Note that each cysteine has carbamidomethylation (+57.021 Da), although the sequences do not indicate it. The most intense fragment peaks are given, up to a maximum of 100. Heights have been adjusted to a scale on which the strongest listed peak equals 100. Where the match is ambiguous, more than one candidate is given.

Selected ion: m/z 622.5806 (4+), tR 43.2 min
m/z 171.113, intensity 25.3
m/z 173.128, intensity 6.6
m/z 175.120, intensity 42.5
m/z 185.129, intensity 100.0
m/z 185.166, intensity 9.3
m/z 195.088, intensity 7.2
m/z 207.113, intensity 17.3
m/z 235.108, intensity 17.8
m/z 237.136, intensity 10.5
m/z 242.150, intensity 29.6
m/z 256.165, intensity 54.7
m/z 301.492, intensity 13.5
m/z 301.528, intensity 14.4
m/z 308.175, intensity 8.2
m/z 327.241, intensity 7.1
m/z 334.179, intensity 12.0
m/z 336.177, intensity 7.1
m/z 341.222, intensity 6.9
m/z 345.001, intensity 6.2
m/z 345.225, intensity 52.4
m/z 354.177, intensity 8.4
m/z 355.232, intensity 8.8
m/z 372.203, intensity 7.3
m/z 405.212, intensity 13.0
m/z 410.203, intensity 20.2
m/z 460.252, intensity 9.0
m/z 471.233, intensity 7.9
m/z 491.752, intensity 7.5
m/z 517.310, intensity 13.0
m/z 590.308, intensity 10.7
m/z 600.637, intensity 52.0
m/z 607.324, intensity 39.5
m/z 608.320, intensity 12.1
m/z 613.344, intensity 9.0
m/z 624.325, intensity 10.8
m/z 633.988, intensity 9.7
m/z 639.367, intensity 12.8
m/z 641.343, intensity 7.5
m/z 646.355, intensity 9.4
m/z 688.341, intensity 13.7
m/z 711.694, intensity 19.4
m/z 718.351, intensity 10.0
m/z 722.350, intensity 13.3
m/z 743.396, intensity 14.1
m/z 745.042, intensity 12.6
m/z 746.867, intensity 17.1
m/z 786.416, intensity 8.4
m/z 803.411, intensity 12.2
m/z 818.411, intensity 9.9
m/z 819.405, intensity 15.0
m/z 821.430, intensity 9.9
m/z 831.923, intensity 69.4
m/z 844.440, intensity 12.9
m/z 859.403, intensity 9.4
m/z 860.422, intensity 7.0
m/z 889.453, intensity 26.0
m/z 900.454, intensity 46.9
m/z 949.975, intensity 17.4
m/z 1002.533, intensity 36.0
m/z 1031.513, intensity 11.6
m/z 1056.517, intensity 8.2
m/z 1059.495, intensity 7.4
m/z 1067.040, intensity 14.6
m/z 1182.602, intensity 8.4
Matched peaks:
* 175.120 = y1 +R
* 345.225 = y3 +AV
* 460.252 = y4 +D
* 607.324 = y5 +F
* 722.350 = y6 +D
* 819.405 = y7 +P
* 410.203 = y7++
* 718.351 = y12++
* 746.867 = y13++ +G
* 803.411 = y14++ +L
* 831.923 = y15++ +G
* 900.454 = y16++ +H
* 600.637 = y16+++
* 949.975 = y17++ +V
* 1031.513 = y18++ +Y
* 1067.040 = y19++ +A
* 711.694 = y19+++
* 185.129 = b2 +AL
* 256.165 = b3 +A
* 355.232 = b4 +V
* 327.241 = a4
* 171.113 = internal-AV
* 195.088 = internal-HG
* 207.113 = internal-AY-CO
* 235.108 = internal-AY
* 237.136 = internal-VH
* 242.150 = internal-AVA
* 334.179 = internal-VAY
* 405.212 = internal-AVAY
* 471.233 = internal-AYVH
Top hit: ALAVAYVHGLGPRPEHPDFDAVR
Match confidence: 99%
Lower-ranked matches: n/a
PTMs: none; Intensity explained: 67%; Bonds covered: 16 of 22; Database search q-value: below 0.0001; Measured neutral mass: 2486.293 Da; Order not shown by the fragments: A1-L2, P12-H16, A21-V22

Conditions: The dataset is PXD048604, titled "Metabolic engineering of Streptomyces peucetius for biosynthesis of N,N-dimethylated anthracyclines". Organism(s): Streptomyces peucetius subsp. caesius. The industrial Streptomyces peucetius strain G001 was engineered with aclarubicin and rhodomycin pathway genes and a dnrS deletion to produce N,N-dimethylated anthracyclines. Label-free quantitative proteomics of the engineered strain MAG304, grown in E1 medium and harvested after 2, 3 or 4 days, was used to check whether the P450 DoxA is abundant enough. Peptides were produced with trypsin as the protease. Instrument used: Q Exactive HF. Fragmentation used: HCD.